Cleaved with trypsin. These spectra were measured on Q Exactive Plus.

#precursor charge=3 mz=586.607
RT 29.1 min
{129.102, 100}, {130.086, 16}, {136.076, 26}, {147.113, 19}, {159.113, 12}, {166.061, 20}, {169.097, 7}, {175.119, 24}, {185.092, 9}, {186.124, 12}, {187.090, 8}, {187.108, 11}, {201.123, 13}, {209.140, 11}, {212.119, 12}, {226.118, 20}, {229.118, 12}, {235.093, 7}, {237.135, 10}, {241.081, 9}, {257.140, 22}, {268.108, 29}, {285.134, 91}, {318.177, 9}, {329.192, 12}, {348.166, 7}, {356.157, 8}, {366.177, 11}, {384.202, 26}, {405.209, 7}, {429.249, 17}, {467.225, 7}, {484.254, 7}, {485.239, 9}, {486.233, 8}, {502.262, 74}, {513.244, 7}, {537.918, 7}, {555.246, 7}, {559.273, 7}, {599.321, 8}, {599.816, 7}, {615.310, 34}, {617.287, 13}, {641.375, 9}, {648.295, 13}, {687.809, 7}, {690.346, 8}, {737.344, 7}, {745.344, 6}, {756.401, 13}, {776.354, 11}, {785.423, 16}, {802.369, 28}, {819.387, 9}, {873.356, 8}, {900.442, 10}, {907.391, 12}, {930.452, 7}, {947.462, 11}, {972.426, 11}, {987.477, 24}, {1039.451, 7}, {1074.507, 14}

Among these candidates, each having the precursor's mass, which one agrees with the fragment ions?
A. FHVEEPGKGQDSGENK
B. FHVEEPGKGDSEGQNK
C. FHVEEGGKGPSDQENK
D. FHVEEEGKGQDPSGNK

It's D: FHVEEEGKGQDPSGNK.

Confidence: almost certain, 99%
Marked peaks: y1-H2O = 129.102, y1-NH3 = 130.086, y1 = 147.113, a2 = 257.140, b2 = 285.134, y3 = 318.177, int. HVE-H2O = 348.166, int. PSGN = 356.157, int. HVE = 366.177, b3 = 384.202, y4 = 405.209, y5-H2O = 484.254, y5-NH3 = 485.239, y5 = 502.262, b4 = 513.244, y6 = 617.287, y13²⁺ = 687.809, y14²⁺ = 737.344, y7 = 745.344, y8 = 802.369, y10 = 987.477
Further peaks fit a co-eluting peptide: VSSDGLGEGPAGK, charge 2, m/z 587.29; its peaks: b2 = 187.108, b6 = 559.273, y7 = 615.310, y10 = 900.442, y12 = 1074.507